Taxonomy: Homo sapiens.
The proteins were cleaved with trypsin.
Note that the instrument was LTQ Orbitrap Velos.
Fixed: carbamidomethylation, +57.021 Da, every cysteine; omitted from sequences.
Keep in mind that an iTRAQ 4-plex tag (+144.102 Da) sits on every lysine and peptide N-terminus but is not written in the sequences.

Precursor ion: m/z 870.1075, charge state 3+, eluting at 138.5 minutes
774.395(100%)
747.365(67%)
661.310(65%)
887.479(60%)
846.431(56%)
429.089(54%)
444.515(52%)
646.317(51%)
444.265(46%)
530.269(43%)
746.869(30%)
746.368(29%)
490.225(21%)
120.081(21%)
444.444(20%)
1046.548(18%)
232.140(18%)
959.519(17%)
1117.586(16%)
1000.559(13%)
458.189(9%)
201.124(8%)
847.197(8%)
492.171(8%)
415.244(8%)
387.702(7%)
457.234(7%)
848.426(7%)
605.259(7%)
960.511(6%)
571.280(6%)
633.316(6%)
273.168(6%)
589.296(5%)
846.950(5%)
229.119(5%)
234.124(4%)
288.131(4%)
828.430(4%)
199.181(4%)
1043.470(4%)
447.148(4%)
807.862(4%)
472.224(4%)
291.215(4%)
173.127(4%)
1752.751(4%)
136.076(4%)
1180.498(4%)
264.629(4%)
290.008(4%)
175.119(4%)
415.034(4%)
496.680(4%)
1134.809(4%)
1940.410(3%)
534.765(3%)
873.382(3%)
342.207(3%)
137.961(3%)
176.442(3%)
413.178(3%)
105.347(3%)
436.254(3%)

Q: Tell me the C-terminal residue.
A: R, that is, arginine.

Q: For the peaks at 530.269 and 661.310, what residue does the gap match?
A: Observed difference: 131.041. Matching residue: methionine (M). Residue mass: 131.040.

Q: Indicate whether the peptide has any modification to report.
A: No, nothing to report.

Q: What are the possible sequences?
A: QAADMILLDDNFASIVTGVEEGR (0.99)

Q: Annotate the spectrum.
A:
m/z 774.395: b6
m/z 747.365: y7
m/z 661.310: b5
m/z 887.479: b7
m/z 846.431: y8
m/z 646.317: y6
m/z 530.269: b4
m/z 490.225: y4
m/z 120.081: immonium F
m/z 1046.548: y10
m/z 232.140: y2
m/z 959.519: y9
m/z 1117.586: y11
m/z 1000.559: b8
m/z 458.189: internal LDDN
m/z 201.124: internal SI
m/z 492.171: internal DDNF
m/z 415.244: b3
m/z 571.280: y5-H2O
m/z 633.316: a5
m/z 273.168: b1
m/z 589.296: y5
m/z 229.119: internal LD
m/z 828.430: y8-H2O
m/z 173.127: internal SI-CO
m/z 175.119: y1

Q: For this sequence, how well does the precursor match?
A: Theoretical m/z 870.1063; mass error +1.3 ppm.